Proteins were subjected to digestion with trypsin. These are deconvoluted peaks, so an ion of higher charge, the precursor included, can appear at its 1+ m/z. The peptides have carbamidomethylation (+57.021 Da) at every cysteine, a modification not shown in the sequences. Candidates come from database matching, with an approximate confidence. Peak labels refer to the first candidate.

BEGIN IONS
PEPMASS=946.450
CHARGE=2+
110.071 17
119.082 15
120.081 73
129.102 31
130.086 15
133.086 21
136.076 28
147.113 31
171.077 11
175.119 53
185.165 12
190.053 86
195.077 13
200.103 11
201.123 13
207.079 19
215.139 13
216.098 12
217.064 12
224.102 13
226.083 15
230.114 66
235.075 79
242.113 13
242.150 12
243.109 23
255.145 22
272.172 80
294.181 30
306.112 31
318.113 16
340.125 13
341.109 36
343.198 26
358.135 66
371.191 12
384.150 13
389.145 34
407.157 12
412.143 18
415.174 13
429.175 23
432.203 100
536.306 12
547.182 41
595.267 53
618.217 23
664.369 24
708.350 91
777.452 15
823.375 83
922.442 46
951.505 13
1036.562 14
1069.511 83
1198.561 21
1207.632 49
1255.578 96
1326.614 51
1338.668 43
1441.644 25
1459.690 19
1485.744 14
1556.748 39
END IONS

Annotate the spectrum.
y1 +K = 147.113, y2 +F = 294.181, y4 +EI = 536.306, y5 +Q = 664.369, y6 +I = 777.452, y9 +STA = 1036.562, y11 +GN = 1207.632, y12 +M = 1338.668, y13 +F = 1485.744, b2 +M(+15.99)S = 235.075, b3 +A = 306.112, b4 +T = 407.157, y1-H2O = 129.102, y1-NH3 = 130.086, b2-CH4SO = 171.077, b2-H2O = 217.064, b3-CH4SO = 242.113, b4-H2O = 389.145, a2 = 207.079, int(IQE) = 371.191, imm. F = 120.081

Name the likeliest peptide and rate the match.
M(+15.99)SATFMGNSTAIQEIFK
Confidence: 99%

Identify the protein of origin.
Tubulin beta chain (SFRICE_014920, A0A2H1VXQ4, Spodoptera frugiperda), residues 363 to 379.

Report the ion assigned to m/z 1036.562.
The signal at m/z 1036.562 corresponds to y9, namely the last 9 residues (STAIQEIFK), charge 1+.

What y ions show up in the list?
y1, y2, y4, y5, y6, y9, y11, y12 and y13.

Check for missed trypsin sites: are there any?
It has none.